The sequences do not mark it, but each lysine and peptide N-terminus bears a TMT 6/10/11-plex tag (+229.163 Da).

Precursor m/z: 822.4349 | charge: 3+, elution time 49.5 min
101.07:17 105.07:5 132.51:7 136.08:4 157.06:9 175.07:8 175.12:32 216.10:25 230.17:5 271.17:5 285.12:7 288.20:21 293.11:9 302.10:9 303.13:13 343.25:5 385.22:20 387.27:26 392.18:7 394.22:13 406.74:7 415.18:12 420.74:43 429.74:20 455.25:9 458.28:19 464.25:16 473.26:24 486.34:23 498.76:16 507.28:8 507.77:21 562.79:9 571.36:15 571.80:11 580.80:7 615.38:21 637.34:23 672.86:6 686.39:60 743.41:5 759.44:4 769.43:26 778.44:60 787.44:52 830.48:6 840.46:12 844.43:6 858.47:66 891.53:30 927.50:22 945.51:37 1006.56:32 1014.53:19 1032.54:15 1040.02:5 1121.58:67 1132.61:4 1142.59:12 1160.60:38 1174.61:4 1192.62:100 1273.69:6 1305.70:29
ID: LDLDTASSQLADDIYEVVLR
Est. probability: 90%
PTMs: only the fixed ones
Formula: C105[13C]4H178N25[15N]O38
Cleavages seen: 19 of 19
Order not fixed by the main ion series: none
Peak identities: 1192.62 (y10); 1121.58 (y9); 858.47 (b6); 686.39 (b4); 778.44 (y6); 787.44 (b5); 1160.60 (b9); 945.51 (b7); 1006.56 (y8); 175.12 (y1); 891.53 (y7); 1305.70 (y11); 769.43 (b5-H2O); 387.27 (y3); 216.10 (int. SQ); 486.34 (y4); 927.50 (b7-H2O); 615.38 (y5); 288.20 (y2); 458.28 (b2); 1014.53 (b8-H2O); 101.07 (immonium Q); 571.36 (b3); 1032.54 (b8); 303.13 (int. SSQ); 1142.59 (b9-H2O); 840.46 (b6-H2O); 415.18 (int. LADD); 302.10 (int. ADD); 293.11 (int. YE); 157.06 (int. SS-H2O); 175.07 (int. SS); 285.12 (int. SSQ-H2O); 392.18 (int. DIY); 1273.69 (b10); 830.48 (a6); 271.17 (y2-NH3); 230.17 (whole tag); 343.25 (b1); 1132.61 (a9); 136.08 (immonium Y); 759.44 (a5); 1174.61 (y10-H2O)

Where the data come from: Proteins were subjected to digestion with trypsin. Peptide fragmentation: HCD.